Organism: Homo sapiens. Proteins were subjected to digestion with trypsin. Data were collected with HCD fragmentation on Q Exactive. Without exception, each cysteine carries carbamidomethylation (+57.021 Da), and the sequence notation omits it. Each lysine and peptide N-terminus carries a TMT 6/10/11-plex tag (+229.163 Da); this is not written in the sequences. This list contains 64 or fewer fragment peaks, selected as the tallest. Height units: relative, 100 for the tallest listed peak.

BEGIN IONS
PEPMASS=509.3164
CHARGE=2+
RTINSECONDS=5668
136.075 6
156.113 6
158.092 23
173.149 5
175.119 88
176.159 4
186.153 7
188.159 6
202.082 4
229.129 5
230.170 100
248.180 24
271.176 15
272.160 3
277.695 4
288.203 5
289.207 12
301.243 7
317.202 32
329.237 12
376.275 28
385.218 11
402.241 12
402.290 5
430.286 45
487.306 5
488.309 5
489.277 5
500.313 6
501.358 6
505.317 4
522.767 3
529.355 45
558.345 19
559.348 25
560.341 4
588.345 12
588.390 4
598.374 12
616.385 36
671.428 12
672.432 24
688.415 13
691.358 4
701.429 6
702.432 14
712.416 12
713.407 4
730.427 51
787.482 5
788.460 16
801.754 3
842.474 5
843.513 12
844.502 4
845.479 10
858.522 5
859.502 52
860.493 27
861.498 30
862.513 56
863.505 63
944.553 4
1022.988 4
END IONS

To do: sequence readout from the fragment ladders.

Since the precursor at m/z 509.3164 has charge 2+, its neutral mass is 1016.618 Da.

Beginning at water plus a proton (19.018), read the y ions from the C-terminus:
y1 175.119: +156.101 = R
y2 288.203: +113.084 = L/I
y3 402.241: +114.038 = N
y4 489.277: +87.036 = S
y5 588.345: +99.068 = V
y6 701.429: +113.084 = L/I
Mass difference, last y ion to MH+: 316.20 = S with the terminal +229.16

From the N-terminus, the b series, with one proton (1.007) as its origin:
b1 317.202: +316.195 = S with the terminal +229.16
b2 430.286: +113.084 = L/I
b3 529.355: +99.069 = V
b4 616.385: +87.030 = S
b5 730.427: +114.042 = N
b6 843.513: +113.086 = L/I
The last b ion falls 156.10 short of MH+ minus water, which corresponds to R

The peptide SLVSNLR is the match, with a theoretical mass of 1016.618 Da. Caveat: nothing in these steps tells L from I.

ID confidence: 0.99
Peaks accounted for: y1-NH3 = 158.092; y1 = 175.119; internal SN = 202.082; whole tag = 230.170; y2-NH3 = 271.176; y2 = 288.203; a1 = 289.207; b1 = 317.202; y3-NH3 = 385.218; y3 = 402.241; a2 = 402.290; b2 = 430.286; y4 = 489.277; precursor-H2O++ = 500.313; a3 = 501.358; b3 = 529.355; y5 = 588.345; a4 = 588.390; b4-H2O = 598.374; b4 = 616.385; y6 = 701.429; a5 = 702.432; b5-H2O = 712.416; b5-NH3 = 713.407; b5 = 730.427; b6 = 843.513